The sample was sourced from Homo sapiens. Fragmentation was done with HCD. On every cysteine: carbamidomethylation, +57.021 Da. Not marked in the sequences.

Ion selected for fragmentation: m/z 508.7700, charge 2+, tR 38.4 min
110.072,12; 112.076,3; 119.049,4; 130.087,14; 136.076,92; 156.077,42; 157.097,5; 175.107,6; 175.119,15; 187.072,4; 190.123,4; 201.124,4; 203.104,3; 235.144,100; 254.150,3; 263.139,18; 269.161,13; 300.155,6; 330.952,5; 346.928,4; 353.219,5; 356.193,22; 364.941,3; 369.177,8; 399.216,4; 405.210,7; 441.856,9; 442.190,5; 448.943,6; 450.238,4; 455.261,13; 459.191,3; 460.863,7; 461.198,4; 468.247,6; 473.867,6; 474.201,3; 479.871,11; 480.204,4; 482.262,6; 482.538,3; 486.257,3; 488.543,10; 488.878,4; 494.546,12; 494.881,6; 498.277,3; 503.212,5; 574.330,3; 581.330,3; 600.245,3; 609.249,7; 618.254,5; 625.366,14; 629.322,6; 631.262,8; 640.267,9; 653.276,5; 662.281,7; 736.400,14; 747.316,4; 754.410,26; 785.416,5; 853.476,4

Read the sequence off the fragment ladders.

Precursor neutral mass is 1015.525 Da (m/z 508.7700, charge state 2+).

y series from the C-terminal end, starting value H2O + H+ (19.018):
y1 156.077: +137.059 = H
y2 269.161: +113.084 = L/I
y3 356.193: +87.032 = S
y4 455.261: +99.068 = V
y6 625.366: +170.105 = tentatively A + V, or G + L/I, order unknown
y7 754.410: +129.044 = E
y8 853.476: +99.066 = V
Gap between the last y ion and the whole peptide (MH+): 163.06 = Y

The steps fix YVE{170.105}VSLH, where a mass stands for residues that they leave open. Mass does not tell L from I, so L stands for either.

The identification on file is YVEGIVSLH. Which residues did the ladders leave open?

The gap of 170.105 is GI, calculated 170.106.
Its calculated mass is 1015.534 Da, and the precursor gives 1015.525.

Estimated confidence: 90%
Assigned peaks: 235.144 a2; 136.076 Imm-Y; 156.077 y1; 754.410 y7; 356.193 y3; 263.139 b2; 625.366 y6; 736.400 y7-H2O; 455.261 y4; 269.161 y2; 110.072 Imm-H; 300.155 internal-EGI; 853.476 y8; 187.072 internal-EG; 201.124 internal-SL